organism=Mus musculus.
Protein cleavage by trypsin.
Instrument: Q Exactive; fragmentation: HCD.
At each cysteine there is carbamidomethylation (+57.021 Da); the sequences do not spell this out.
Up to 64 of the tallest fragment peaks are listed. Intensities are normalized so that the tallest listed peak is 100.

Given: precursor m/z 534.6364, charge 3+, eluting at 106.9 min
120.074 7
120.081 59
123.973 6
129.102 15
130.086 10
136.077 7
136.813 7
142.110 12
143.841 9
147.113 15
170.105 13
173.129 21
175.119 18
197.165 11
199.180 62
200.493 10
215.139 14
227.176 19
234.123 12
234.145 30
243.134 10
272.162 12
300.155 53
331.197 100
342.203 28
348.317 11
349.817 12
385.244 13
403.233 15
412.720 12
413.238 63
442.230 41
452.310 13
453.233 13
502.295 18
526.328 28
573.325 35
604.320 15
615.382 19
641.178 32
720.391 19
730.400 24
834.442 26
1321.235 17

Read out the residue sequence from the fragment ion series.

Taking the precursor at m/z 534.6364 with its charge of 3+, we get a neutral mass of 1600.887 Da.

y-ion series, C-terminus onward, starting at 19.018 (water plus a proton):
y1 147.113: +128.095 = K
y2 234.145: +87.032 = S
y3 331.197: +97.052 = P
y5 573.325: +242.128 = tentatively E + L/I, or K + N, order unknown
y6 720.391: +147.066 = F
y7 834.442: +114.051 = N
Mass difference, last y ion to MH+: 767.45 = a stretch that the mass alone does not identify

Series: b; read from: N-terminus; start: a proton (1.007):
b2 227.176: +226.169 = tentatively L/I + L/I
b3 342.203: +115.027 = D
b4 413.238: +71.035 = A
b5 526.328: +113.090 = L/I

Given the precursor mass, the b ion at 526.328 and the y ion at 834.442 break bonds that are 242.13 apart: tentatively E + L/I, or K + N, order unknown

What the steps support is {226.169}DAL{242.13}NF{242.128}PSK; they leave the rest open. L stands for leucine or isoleucine, which have the same mass.

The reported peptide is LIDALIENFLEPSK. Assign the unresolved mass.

Gap 226.169 -> LI (226.168)
Gap 242.13 -> IE (242.127)
Gap 242.128 -> LE (242.127)
Its calculated mass is 1600.871 Da, and the precursor gives 1600.887.

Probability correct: 99%
Interpreted peaks:
ion	m/z
imm(F)	120.08
y1-H2O	129.10
y1-NH3	130.09
y1	147.11
a2	199.18
int IE-CO	215.14
b2	227.18
y2	234.15
int IE	243.13
int IDA	300.16
y3	331.20
b3	342.20
a4	385.24
b4	413.24
y4-H2O	442.23
b5	526.33
y5	573.33
y6	720.39
y7	834.44